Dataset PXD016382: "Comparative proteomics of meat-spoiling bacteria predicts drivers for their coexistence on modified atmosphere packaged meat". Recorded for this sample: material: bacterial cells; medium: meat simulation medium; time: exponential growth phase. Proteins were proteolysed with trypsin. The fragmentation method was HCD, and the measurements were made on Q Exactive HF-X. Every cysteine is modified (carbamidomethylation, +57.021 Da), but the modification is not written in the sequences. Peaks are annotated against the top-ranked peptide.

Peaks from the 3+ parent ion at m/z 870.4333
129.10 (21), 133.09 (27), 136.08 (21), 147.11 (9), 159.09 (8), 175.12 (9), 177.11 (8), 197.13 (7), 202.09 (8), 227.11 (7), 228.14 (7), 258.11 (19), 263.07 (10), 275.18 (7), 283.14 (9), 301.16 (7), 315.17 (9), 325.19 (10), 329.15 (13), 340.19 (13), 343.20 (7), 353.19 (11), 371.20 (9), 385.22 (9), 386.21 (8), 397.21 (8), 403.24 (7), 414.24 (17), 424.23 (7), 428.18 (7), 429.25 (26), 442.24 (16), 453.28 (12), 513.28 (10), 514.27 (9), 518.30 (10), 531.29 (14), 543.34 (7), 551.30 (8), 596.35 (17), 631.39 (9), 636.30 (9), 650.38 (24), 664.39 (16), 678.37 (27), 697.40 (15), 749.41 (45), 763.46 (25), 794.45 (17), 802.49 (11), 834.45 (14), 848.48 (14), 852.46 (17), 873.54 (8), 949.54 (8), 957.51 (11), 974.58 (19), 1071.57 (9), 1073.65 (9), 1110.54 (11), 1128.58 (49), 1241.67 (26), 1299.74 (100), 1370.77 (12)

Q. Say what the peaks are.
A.
147.11 y1
275.18 y2
403.24 y3
531.29 y4
678.37 y5
749.41 y6
848.48 y7
1110.54 y9
202.09 b2
315.17 b3
414.24 b4
551.30 b5
664.39 b6
763.46 b7
949.54 b8
129.10 y1-H2O
385.22 y3-H2O
386.21 y3-NH3
514.27 y4-NH3
136.08 Imm-Y
159.09 Imm-W

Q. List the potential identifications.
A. SNLVHLVWNDGTYDM[+15.9949]VAFQQQK
Probability: 0.99
Apparently also in the isolation window: DGKPVVTPSQDM[+15.9949]VLGNYYLTLER, 3+, precursor 871.12. Ions: y1 175.12, y4 518.30, b6 596.35, y5 631.39, b7 697.40, b8 794.45, y7 957.51, y8 1071.57, y9 1128.58, y10 1241.67